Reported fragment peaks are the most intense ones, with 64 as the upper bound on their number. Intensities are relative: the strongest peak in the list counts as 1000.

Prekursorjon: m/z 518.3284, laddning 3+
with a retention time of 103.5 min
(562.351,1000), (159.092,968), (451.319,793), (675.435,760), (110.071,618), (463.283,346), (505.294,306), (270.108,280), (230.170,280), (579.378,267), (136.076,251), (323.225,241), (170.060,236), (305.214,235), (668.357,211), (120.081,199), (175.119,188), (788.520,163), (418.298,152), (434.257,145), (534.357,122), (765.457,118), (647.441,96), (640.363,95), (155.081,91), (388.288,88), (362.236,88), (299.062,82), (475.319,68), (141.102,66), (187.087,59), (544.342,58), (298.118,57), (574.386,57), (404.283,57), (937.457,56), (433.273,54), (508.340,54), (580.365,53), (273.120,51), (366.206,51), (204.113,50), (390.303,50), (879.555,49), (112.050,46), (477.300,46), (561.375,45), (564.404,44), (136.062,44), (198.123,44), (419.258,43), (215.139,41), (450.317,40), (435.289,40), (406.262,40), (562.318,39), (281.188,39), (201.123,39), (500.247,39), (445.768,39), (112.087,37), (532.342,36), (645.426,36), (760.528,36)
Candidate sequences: {"[TMTpro]-GTVLIWQK[TMTpro]": "confident, 99%"}
Mods: a TMTpro tag on the N-terminus and a TMTpro tag on K8
Calculated mass: 1551.9634 Da
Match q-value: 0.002
Source protein: Probable tRNA(His) guanylyltransferase (THG1L, Q9NWX6)
Measured neutral mass: 1551.963 Da
Peak identities:
(562.351,1000) b3, (159.092,968) Imm-W, (451.319,793) y1, (675.435,760) b4, (110.071,618) none, (463.283,346) b2, (505.294,306) none, (270.108,280) none, (230.170,280) none, (579.378,267) y2, (136.076,251) none, (323.225,241) none, (170.060,236) none, (305.214,235) whole tag, (668.357,211) none, (120.081,199) none, (175.119,188) none, (788.520,163) b5, (418.298,152) none, (434.257,145) none, (534.357,122) a3, (765.457,118) y3, (647.441,96) a4, (640.363,95) none, (155.081,91) none, (388.288,88) none, (362.236,88) b1, (299.062,82) none, (475.319,68) none, (141.102,66) none, (187.087,59) none, (544.342,58) b3-H2O, (298.118,57) none, (574.386,57) none, (404.283,57) none, (937.457,56) none, (433.273,54) none, (508.340,54) none, (580.365,53) none, (273.120,51) none, (366.206,51) none, (204.113,50) none, (390.303,50) none, (879.555,49) none, (112.050,46) none, (477.300,46) none, (561.375,45) none, (564.404,44) none, (136.062,44) none, (198.123,44) none, (419.258,43) none, (215.139,41) none, (450.317,40) none, (435.289,40) a2, (406.262,40) none, (562.318,39) none, (281.188,39) none, (201.123,39) internal TV, (500.247,39) none, (445.768,39) none, (112.087,37) none, (532.342,36) none, (645.426,36) none, (760.528,36) a5

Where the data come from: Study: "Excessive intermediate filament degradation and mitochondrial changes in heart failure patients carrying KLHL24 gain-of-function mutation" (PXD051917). Sampled organism(s): Homo sapiens. Digest: trypsin. Note that the data were acquired on Orbitrap Exploris 480 with HCD fragmentation.